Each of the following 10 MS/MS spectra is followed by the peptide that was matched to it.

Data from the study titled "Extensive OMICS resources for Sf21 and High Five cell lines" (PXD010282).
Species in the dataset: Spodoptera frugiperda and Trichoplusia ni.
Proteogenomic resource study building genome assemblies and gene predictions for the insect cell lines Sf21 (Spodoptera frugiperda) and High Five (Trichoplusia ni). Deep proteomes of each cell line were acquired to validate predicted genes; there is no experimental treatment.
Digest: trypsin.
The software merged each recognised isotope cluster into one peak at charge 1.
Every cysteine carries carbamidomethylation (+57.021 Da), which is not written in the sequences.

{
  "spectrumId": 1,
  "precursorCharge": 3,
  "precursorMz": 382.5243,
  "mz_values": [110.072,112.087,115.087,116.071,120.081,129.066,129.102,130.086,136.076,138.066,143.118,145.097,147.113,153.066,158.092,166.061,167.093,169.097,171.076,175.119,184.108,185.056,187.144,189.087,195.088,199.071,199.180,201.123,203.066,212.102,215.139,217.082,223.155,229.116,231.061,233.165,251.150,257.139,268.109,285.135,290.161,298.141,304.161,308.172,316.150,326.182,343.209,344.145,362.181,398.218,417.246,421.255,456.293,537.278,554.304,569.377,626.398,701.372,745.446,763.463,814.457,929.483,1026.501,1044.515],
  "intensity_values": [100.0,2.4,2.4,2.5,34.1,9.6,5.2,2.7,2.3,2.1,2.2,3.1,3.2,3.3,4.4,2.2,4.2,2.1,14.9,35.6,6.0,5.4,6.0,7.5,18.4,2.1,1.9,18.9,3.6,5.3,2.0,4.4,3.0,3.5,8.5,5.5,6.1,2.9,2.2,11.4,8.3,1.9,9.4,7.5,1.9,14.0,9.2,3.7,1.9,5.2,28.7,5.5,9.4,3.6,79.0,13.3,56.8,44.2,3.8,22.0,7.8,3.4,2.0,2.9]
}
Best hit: TDDLFHLER
Assignment confidence: 99%
Error: -0.2 ppm
Neutral mass: 1144.551 Da
Cleavage: one end was not made by the enzyme
Fragment assignments: 110.072: imm. H; 112.087: imm. R-NH3; 120.081: imm. F; 158.092: y1-NH3; 175.119: y1; 189.087: a2; 199.071: b2-H2O; 201.123: internal-DL-CO; 203.066: internal-DD-CO; 217.082: b2; 223.155: internal-HL-CO; 229.116: internal-DL; 231.061: internal-DD; 251.150: internal-HL; 257.139: internal-FH-CO; 285.135: internal-FH; 304.161: y2; 344.145: internal-DDL; 398.218: internal-LFH; 417.246: y3; 537.278: y4-NH3; 554.304: y4; 701.372: y5; 814.457: y6; 929.483: y7; 1026.501: y8-H2O; 1044.515: y8

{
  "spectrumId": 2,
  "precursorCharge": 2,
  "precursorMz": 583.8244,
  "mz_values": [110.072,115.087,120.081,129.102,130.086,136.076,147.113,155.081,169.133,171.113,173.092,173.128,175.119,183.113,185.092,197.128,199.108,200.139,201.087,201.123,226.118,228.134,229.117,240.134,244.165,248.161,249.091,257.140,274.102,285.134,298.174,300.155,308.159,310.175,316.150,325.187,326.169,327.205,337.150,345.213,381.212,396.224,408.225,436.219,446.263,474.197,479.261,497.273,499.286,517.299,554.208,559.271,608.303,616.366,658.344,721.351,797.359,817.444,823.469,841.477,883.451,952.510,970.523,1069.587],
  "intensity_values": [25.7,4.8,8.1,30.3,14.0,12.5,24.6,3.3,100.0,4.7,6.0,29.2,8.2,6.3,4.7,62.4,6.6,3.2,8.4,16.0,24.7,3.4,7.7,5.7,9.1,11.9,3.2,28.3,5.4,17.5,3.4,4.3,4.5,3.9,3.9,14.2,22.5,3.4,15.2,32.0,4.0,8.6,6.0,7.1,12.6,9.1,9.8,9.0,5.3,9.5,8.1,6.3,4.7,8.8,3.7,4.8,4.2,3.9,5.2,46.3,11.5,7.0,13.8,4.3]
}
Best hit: PVEPQVATPTK
Assignment confidence: 99%
Error: -0.0 ppm
Neutral mass: 1165.634 Da
Fragment assignments: 129.102: y1-H2O; 130.086: y1-NH3; 147.113: y1; 155.081: internal-AT-H2O; 169.133: a2; 171.113: internal-VA; 173.092: internal-AT; 197.128: b2; 199.108: internal-TP; 200.139: internal-QV-CO; 201.123: internal-VE-CO; 226.118: internal-PQ; 228.134: internal-QV; 229.117: internal-VE; 248.161: y2; 298.174: a3; 300.155: internal-TPT; 308.159: b3-H2O; 325.187: internal-PQV; 326.169: b3; 327.205: y3-H2O; 345.213: y3; 396.224: internal-PQVA; 446.263: y4; 497.273: internal-PQVAT; 499.286: y5-H2O; 517.299: y5; 616.366: y6; 823.469: y8-H2O; 841.477: y8; 952.510: y9-H2O; 970.523: y9; 1069.587: y10

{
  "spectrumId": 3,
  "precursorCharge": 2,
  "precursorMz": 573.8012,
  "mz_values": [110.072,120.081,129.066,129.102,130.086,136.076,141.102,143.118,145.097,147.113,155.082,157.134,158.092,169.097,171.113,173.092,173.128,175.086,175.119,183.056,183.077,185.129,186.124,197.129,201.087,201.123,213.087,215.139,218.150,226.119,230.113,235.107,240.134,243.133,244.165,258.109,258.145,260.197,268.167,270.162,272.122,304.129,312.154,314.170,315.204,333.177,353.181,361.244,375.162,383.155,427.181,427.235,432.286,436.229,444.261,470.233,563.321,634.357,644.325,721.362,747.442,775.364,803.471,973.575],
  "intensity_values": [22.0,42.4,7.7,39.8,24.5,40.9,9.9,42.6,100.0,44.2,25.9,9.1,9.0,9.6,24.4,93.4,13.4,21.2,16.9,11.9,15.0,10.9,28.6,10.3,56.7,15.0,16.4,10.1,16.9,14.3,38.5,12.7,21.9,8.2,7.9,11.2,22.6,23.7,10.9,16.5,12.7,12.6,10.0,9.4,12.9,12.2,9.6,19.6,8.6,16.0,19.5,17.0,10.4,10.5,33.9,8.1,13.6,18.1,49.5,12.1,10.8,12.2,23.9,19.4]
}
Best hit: LGSLMPDVDAK at M+1
Assignment confidence: 99%
Neutral mass: 1145.588 Da (M+1 peak)
Fragment assignments: 129.102: y1-H2O; 130.086: y1-NH3; 143.118: a2; 147.113: y1; 171.113: b2; 201.123: y2-NH3; 218.150: y2; 240.134: b3-H2O; 258.145: b3; 312.154: internal-PDV; 333.177: y3; 427.181: internal-PDVD; 644.325: y6; 775.364: y7

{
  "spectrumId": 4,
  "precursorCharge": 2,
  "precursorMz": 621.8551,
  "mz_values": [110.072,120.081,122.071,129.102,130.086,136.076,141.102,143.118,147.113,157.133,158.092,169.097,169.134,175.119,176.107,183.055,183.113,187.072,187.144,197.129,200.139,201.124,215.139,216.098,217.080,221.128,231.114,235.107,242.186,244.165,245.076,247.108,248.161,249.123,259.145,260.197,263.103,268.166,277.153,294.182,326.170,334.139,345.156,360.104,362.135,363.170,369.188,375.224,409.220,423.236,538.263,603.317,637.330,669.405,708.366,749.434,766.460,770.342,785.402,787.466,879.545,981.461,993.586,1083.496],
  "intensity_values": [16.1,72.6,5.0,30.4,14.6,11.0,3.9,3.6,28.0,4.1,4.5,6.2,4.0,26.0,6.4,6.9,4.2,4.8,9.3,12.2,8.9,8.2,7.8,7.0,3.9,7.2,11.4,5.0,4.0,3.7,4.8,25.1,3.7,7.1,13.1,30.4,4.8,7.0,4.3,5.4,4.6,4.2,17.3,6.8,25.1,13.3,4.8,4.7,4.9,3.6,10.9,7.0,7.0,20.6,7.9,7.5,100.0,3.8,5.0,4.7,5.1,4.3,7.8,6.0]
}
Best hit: FTNLPPINVAR at M+1
Assignment confidence: 99%
Neutral mass: 1241.696 Da (M+1 peak)
Fragment assignments: 120.081: imm. F; 158.092: y1-NH3; 175.119: y1; 216.098: internal-TN; 221.128: a2; 231.114: b2-H2O; 249.123: b2; 345.156: b3-H2O; 363.170: b3; 669.405: y6; 749.434: y7-NH3; 766.460: y7; 879.545: y8; 993.586: y9

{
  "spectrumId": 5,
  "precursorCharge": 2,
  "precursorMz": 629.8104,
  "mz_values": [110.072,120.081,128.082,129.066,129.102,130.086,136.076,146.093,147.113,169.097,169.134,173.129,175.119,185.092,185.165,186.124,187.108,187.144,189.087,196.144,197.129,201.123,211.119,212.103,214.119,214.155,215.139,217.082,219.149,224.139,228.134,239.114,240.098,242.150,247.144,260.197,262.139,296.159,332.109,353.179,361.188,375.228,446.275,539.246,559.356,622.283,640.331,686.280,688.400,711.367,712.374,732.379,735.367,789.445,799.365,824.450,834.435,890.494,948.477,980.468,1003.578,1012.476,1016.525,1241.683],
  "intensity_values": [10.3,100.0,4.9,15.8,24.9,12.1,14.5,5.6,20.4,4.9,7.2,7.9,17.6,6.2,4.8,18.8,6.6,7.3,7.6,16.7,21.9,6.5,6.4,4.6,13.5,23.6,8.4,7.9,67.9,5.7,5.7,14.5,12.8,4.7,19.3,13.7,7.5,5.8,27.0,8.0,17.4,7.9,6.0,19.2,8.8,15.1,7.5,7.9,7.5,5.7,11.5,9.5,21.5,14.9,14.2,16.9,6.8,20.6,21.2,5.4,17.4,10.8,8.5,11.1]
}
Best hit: FVNVLM[Oxidation]GGYDK
Assignment confidence: 99%
Error: -0.1 ppm
Neutral mass: 1257.606 Da
Cleavage: one end was not made by the enzyme
Fragment assignments: 120.081: imm. F; 129.102: y1-H2O; 130.086: y1-NH3; 136.076: imm. Y; 147.113: y1; 219.149: a2; 247.144: b2; 262.139: y2; 361.188: b3; 539.246: y5; 622.283: y6-CH4SO; 686.280: y6; 735.367: y7-CH4SO; 799.365: y7; 834.435: y8-CH4SO; 948.477: y9-CH4SO; 1012.476: y9

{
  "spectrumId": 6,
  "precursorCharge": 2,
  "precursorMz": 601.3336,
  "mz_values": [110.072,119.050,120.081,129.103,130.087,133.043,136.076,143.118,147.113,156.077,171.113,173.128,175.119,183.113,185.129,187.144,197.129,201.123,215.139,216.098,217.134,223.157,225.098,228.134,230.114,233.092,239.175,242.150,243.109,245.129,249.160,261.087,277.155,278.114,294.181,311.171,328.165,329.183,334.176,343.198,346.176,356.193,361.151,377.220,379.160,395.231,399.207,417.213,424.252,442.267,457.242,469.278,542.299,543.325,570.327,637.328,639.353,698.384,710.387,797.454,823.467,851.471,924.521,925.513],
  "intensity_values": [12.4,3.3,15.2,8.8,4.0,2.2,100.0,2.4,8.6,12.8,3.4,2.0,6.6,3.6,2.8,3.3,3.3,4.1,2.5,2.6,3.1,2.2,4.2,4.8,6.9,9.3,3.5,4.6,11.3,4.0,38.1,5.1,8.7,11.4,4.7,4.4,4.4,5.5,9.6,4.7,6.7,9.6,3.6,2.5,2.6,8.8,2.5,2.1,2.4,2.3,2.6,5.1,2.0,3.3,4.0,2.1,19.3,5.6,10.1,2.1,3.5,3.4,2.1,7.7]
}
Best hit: YLGAVTQILSH
Assignment confidence: 99%
Error: +2.0 ppm
Neutral mass: 1200.653 Da
Cleavage: one end was not made by the enzyme
Fragment assignments: 110.072: imm. H; 136.076: imm. Y; 143.118: internal-LG-CO; 156.077: y1; 171.113: internal-LG; 173.128: internal-VT-CO; 183.113: internal-VT-H2O; 201.123: internal-VT; 225.098: y2-H2O; 228.134: internal-GAV; 230.114: internal-TQ; 242.150: internal-QI; 243.109: y2; 249.160: a2; 277.155: b2; 311.171: internal-VTQ-H2O; 329.183: internal-VTQ; 334.176: b3; 343.198: internal-TQI; 356.193: y3; 442.267: internal-VTQI; 469.278: y4; 698.384: y6; 797.454: y7; 851.471: y8-NH3; 925.513: y9

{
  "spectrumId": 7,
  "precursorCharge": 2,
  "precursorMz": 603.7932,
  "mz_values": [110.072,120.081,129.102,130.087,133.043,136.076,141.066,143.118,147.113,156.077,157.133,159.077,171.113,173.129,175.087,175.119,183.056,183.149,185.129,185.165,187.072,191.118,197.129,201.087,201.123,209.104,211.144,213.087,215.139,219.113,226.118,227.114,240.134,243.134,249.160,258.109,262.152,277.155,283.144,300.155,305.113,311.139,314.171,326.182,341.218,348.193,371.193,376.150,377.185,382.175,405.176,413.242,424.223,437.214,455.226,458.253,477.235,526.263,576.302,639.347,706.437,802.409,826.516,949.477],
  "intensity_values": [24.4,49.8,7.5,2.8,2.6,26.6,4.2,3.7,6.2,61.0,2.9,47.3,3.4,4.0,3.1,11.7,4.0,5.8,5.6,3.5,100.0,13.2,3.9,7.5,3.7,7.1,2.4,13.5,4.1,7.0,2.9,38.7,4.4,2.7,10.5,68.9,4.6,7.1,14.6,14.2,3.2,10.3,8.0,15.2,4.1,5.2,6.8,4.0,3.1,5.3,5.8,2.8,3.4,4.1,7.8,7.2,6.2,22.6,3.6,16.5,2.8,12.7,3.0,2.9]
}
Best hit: DAAFYIAEVAH
Assignment confidence: 99%
Error: +0.1 ppm
Neutral mass: 1205.572 Da
Cleavage: one end was not made by the enzyme
Fragment assignments: 110.072: imm. H; 120.081: imm. F; 136.076: imm. Y; 143.118: internal-VA-CO; 156.077: y1; 157.133: internal-IA-CO; 159.077: a2; 171.113: internal-VA; 185.129: internal-IA; 187.072: b2; 191.118: internal-AF-CO; 201.087: internal-AE; 209.104: y2-H2O; 219.113: internal-AF; 227.114: y2; 249.160: internal-YI-CO; 258.109: b3; 277.155: internal-YI; 283.144: internal-FY-CO; 300.155: internal-AEV; 311.139: internal-FY; 314.171: internal-IAE; 326.182: y3; 348.193: internal-YIA; 371.193: internal-AEVA; 377.185: a4; 382.175: internal-AFY; 405.176: b4; 413.242: internal-IAEV; 424.223: internal-FYI; 437.214: y4-H2O; 455.226: y4; 477.235: internal-YIAE; 526.263: y5; 639.347: y6; 802.409: y7; 949.477: y8

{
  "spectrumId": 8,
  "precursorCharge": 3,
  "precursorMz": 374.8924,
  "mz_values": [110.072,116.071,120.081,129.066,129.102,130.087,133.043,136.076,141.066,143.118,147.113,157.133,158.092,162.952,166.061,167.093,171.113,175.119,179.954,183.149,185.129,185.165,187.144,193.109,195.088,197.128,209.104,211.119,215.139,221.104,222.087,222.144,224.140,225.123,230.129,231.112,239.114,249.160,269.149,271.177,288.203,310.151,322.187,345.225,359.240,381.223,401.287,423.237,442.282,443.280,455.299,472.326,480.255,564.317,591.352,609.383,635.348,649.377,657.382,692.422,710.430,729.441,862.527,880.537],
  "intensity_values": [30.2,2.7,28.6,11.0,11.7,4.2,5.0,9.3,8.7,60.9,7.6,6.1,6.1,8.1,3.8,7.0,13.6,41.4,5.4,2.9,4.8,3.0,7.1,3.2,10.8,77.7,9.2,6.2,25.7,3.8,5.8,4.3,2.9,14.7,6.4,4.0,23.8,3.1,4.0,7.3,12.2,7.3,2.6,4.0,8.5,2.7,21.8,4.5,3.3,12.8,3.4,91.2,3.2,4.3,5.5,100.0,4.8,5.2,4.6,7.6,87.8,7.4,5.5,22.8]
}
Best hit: ELGITHALIR
Assignment confidence: 99%
Error: -0.3 ppm
Species: Spodoptera frugiperda
Neutral mass: 1121.655 Da
Cleavage: one end was not made by the enzyme
Fragment assignments: 110.072: imm. H; 143.118: internal-LG-CO; 157.133: internal-AL-CO; 158.092: y1-NH3; 171.113: internal-LG; 175.119: y1; 185.129: internal-AL; 209.104: internal-HA; 211.119: internal-TH-CO; 215.139: a2; 221.104: internal-TH-H2O; 225.123: b2-H2O; 239.114: internal-TH; 271.177: y2-NH3; 288.203: y2; 310.151: internal-THA; 322.187: internal-HAL; 401.287: y3; 423.237: internal-ITHA; 455.299: y4-NH3; 472.326: y4; 609.383: y5; 692.422: y6-H2O; 710.430: y6; 862.527: y8-H2O; 880.537: y8

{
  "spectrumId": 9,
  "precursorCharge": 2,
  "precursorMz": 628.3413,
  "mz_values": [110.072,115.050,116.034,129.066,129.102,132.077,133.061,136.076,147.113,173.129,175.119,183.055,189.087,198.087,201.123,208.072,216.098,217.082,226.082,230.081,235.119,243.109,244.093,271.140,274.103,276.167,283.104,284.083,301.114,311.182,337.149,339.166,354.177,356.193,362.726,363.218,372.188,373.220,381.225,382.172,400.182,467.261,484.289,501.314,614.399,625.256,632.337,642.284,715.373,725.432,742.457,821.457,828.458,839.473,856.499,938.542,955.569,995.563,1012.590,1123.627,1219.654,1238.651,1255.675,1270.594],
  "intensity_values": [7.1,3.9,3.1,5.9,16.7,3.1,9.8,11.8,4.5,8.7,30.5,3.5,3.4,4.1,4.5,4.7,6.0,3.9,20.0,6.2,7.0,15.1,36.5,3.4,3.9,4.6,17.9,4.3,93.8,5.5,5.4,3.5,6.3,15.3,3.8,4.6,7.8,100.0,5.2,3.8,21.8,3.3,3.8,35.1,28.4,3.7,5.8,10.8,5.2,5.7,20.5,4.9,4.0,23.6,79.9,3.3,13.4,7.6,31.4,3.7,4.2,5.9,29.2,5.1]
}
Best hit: [Formyl]-SQGVNQLKPTR
Assignment confidence: 90%
Error: -0.0 ppm
Neutral mass: 1254.668 Da
Fragment assignments: 116.034: b1; 175.119: y1; 216.098: a2; 226.082: b2-H2O; 243.109: internal-NQ; 244.093: b2; 271.140: internal-GVN; 276.167: y2; 283.104: b3-H2O; 301.114: b3; 356.193: y3-NH3; 362.726: y6-H2O 2+; 363.218: y6-NH3 2+; 372.188: a4; 373.220: y3; 382.172: b4-H2O; 400.182: b4; 484.289: y4-NH3; 501.314: y4; 614.399: y5; 625.256: b6-NH3; 642.284: b6; 725.432: y6-NH3; 742.457: y6; 839.473: y7-NH3; 856.499: y7; 938.542: y8-NH3; 955.569: y8; 995.563: y9-NH3; 1012.590: y9; 1123.627: y10-NH3; 1255.675: prec

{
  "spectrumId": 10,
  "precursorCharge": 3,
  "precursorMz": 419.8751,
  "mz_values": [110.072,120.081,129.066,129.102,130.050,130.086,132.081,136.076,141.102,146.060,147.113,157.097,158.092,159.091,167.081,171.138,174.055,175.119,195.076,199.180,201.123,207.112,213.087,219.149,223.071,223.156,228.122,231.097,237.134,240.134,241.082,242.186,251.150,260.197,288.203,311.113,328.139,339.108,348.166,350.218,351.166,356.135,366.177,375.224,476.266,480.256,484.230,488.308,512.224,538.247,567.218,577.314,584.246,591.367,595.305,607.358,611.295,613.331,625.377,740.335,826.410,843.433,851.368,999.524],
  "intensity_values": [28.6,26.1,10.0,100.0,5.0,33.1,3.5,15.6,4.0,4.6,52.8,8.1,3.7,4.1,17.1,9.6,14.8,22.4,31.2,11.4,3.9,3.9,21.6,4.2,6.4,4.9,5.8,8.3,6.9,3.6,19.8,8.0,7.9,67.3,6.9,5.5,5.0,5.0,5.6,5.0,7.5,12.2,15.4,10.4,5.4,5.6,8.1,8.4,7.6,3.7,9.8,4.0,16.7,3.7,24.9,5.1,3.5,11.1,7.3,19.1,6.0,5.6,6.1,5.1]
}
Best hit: EEGVW[Dioxidation]HIDLK
Assignment confidence: 90%
Error: -0.2 ppm
Neutral mass: 1256.603 Da
Fragment assignments: 110.072: imm. H; 129.102: y1-H2O; 130.086: y1-NH3; 147.113: y1; 159.091: imm. W; 231.097: a2; 241.082: b2-H2O; 242.186: y2-H2O; 260.197: y2; 366.177: internal-HID; 375.224: y3; 488.308: y4; 512.224: internal-GVW[Dioxidation]H; 584.246: internal-W[Dioxidation]HID; 607.358: y5-H2O; 826.410: y6-NH3; 843.433: y6; 999.524: y8